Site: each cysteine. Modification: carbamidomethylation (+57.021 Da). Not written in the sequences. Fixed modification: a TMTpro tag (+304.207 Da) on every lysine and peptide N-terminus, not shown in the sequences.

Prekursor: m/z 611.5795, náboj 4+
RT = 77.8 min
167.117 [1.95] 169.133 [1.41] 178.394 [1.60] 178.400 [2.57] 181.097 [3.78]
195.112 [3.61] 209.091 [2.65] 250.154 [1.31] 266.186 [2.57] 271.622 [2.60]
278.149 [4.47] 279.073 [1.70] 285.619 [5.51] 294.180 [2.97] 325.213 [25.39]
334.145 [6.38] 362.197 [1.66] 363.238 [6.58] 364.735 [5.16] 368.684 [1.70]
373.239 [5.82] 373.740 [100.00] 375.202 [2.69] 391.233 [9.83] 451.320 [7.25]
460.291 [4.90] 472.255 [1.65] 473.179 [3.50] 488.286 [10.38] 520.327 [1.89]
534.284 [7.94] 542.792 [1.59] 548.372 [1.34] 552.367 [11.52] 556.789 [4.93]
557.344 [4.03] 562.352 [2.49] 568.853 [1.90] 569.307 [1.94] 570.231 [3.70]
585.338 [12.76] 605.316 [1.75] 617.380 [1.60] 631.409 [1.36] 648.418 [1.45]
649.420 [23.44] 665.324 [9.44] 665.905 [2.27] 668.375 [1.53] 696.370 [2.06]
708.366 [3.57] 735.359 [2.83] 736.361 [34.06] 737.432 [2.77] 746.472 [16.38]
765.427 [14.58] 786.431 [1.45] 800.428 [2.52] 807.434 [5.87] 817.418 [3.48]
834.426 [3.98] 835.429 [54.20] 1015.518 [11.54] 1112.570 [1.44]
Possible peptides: {"NDMAVPT(ph)PPPPPVPPTK": 0.99}
Modifications: phosphorylation on T7; Calculated monoisotopic mass: 2442.2879 Da; Error: +0.4 ppm; Intensity explained: 77%; Bond coverage: 12 of 16; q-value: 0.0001; Precursor neutral mass: 2442.289 Da
Fragment assignments:
m/z 373.740: y4++
m/z 835.429: b5
m/z 736.361: b4
m/z 325.213: y3++
m/z 649.420: y3
m/z 746.472: y4
m/z 585.338: internal PPPPPV
m/z 1015.518: b7-H3PO4
m/z 552.367: y2
m/z 488.286: internal PPPPV
m/z 391.233: internal PPPV
m/z 665.324: b3
m/z 534.284: b2
m/z 451.320: y1
m/z 807.434: a5
m/z 364.735: y4-H2O++
m/z 570.231: internal PT(ph)PPP
m/z 195.112: internal PP
m/z 708.366: a4
m/z 473.179: internal PT(ph)PP
m/z 817.418: b5-H2O
m/z 294.180: internal PPV
m/z 665.905: y10++
m/z 167.117: internal PP-CO
m/z 568.853: y8++
m/z 520.327: y7++
m/z 279.073: internal PT(ph)
m/z 617.380: y9++
m/z 1112.570: b8-H3PO4
m/z 631.409: y3-H2O

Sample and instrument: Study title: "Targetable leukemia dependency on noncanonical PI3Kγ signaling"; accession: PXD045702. Species: Homo sapiens. The study examines the dependency of acute leukemia cells on noncanonical PI3Kγ signaling, including PAK1 as a substrate, and the effects of the PI3Kγ inhibitor eganelisib. These runs are two injections of one TMTpro-18plex multiplexed phosphopeptide-enriched sample, so the conditions are mixed within each run. The sample: extract: phosphopeptide enrichment (Fe-NTA). Proteolysis: trypsin. Which instrument and fragmentation? Orbitrap Fusion Lumos and HCD.